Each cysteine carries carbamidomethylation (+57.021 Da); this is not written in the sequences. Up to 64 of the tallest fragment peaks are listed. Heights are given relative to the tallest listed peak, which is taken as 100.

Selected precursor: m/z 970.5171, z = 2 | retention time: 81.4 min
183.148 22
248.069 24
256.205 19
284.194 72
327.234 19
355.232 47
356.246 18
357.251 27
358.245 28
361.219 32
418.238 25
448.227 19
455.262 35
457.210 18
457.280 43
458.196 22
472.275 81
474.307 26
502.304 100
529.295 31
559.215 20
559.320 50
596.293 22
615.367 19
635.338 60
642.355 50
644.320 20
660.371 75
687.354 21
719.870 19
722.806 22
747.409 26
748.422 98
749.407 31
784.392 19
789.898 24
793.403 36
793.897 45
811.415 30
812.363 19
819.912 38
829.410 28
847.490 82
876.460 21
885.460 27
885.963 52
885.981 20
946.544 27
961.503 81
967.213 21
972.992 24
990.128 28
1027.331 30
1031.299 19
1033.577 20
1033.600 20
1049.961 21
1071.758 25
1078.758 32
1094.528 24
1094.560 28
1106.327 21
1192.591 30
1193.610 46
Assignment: GLLAFGTSCSVVLYDPLK
Match confidence: firm
Modified residues: only the fixed ones; Calculated monoisotopic mass: 1939.0125 Da; Intensity explained: 57%; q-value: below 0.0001; From protein: Elongator complex protein 2 (ELP2, Q6IA86); Location: 30-47; Organism: Homo sapiens
Assignments: internal SC at 248.069 | a(3)+ at 256.205 | b(3)+ at 284.194 | b(4)+ at 355.232 | y(3)+ at 357.251 | y(4)+ at 472.275 | a(5)+ at 474.307 | b(5)+ at 502.304 | b(6)+ at 559.320 | y(5)+ at 635.338 | b(7)-H2O+ at 642.355 | b(7)+ at 660.371 | y(13)++ at 719.870 | b(8)+ at 747.409 | y(6)+ at 748.422 | y(14)-H2O++ at 784.392 | y(14)++ at 793.403 | y(15)-H2O++ at 819.912 | y(7)+ at 847.490 | y(16)-H2O++ at 876.460 | y(16)++ at 885.460 | y(16)++ isotope at 885.963 | y(8)+ at 946.544 | p-H2O++ at 961.503 | y(9)+ at 1033.600 | b(12)+ at 1192.591 | y(10)+ at 1193.610

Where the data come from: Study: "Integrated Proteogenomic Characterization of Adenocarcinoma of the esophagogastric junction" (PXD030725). Organism(s): Homo sapiens. Experimental condition: material: esophagogastric junction tissue. The sample was digested using trypsin. Acquired on autoflex.